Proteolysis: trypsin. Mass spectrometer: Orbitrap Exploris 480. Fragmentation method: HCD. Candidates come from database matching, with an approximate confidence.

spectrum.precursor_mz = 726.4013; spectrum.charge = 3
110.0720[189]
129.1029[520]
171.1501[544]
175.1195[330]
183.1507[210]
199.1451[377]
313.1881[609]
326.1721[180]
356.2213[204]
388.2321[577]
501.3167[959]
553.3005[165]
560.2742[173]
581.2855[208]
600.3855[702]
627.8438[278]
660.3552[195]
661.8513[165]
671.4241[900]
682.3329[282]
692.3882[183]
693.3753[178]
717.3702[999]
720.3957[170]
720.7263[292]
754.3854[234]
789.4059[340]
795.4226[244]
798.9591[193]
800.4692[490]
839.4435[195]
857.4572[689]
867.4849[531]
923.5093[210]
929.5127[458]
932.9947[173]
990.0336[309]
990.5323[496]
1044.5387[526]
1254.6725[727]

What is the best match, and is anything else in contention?
VVNMHTIKPLDEEAVIAAAR
Probability correct: 0.99

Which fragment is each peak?
imm. H	110.07
a2	171.15
y1	175.12
b2	199.15
b3	313.19
internal PLD	326.17
y4	388.23
y5	501.32
b5	581.29
y6	600.39
y12^2	627.84
y18^3	660.36
y7	671.42
b6	682.33
y19^3	693.38
parent-18^3	720.40
parent-17^3	720.73
b14^2	789.41
b7	795.42
y15^2	798.96
y8	800.47
y16^2	867.48
b8	923.51
y9	929.51
y17^2	932.99
y18^2	990.03
y18^2 M+1	990.53
y10	1044.54
y12	1254.67